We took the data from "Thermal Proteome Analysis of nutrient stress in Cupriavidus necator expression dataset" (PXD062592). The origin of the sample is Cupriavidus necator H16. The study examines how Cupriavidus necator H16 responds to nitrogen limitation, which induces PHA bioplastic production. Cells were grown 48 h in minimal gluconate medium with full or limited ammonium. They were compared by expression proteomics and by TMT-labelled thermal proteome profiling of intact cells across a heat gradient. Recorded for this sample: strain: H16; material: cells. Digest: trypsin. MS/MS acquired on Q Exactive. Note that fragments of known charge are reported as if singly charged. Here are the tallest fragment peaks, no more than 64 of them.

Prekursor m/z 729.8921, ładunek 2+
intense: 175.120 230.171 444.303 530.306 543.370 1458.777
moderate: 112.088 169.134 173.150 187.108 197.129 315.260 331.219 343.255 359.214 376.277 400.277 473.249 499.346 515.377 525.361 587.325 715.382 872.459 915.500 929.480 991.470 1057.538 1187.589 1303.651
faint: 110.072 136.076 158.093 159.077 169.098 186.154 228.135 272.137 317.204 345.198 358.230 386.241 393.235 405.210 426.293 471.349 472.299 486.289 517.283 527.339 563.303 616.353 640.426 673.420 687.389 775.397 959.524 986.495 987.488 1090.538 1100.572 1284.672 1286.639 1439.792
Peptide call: (+229.16)-EIDAGVDGALNR
Estimated probability: 0.99
Mods: a TMT 6/10/11-plex tag on the N-terminus
Formula: C58[13C]4H104N17[15N]O22
Calculated monoisotopic mass: 1457.7677 Da
Intensity explained: 53%
Cleavages seen: 8 of 11
Species: Cupriavidus necator
Order not fixed by the main ion series: A4-G5, V6-D7, L10-N11
Ion assignments:
mz,ion
112.088,immonium R-NH3
158.093,y_1-NH3
175.120,y_1
228.135,internal AGV
230.171,cleaved tag
272.137,y_2-NH3
331.219,a_1
359.214,b_1
444.303,a_2
472.299,b_2
530.306,y_5
587.325,b_3
687.389,a_5
715.382,b_5
872.459,y_9
929.480,b_7
986.495,b_8
987.488,y_10
1057.538,b_9
1100.572,y_11
1284.672,b_11
1458.777,parent